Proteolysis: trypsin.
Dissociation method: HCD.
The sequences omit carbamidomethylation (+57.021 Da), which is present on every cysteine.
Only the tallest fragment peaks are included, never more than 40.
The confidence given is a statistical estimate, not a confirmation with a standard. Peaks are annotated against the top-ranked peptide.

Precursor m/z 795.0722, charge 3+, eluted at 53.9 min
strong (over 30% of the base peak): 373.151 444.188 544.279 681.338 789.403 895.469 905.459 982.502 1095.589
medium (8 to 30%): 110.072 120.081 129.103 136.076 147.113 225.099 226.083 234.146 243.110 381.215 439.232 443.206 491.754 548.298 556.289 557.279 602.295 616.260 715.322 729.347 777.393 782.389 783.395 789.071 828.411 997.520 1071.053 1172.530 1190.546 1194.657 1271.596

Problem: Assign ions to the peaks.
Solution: 147.113 -> y1, 234.146 -> y2, 381.215 -> y3, 544.279 -> y4, 681.338 -> y5, 895.469 -> y7, 982.502 -> y8, 491.754 -> y8++, 1095.589 -> y9, 548.298 -> y9++, 1194.657 -> y10, 905.459 -> y16++, 997.520 -> y18++, 1071.053 -> y19++, 243.110 -> b2, 129.103 -> y1-H2O, 777.393 -> y6-NH3, 439.232 -> y7-H2O++, 225.099 -> b2-H2O, 226.083 -> b2-NH3, 373.151 -> b3-NH3, 443.206 -> b4-H2O, 444.188 -> b4-NH3, 556.289 -> b5-H2O, 557.279 -> b5-NH3, 1172.530 -> b11-NH3, 1271.596 -> b12-NH3, 789.071 -> prec-H2O+++, 789.403 -> prec-NH3+++, 110.072 -> imm H, 120.081 -> imm F, 136.076 -> imm Y

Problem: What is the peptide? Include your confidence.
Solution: QNFALGKGDEEVISTLHYFSK (prob. 0.99)

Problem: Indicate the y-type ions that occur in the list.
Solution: y1, y2, y3, y4, y5, y7, y8, y9, y10, y16, y18 and y19.

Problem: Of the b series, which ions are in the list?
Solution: b2.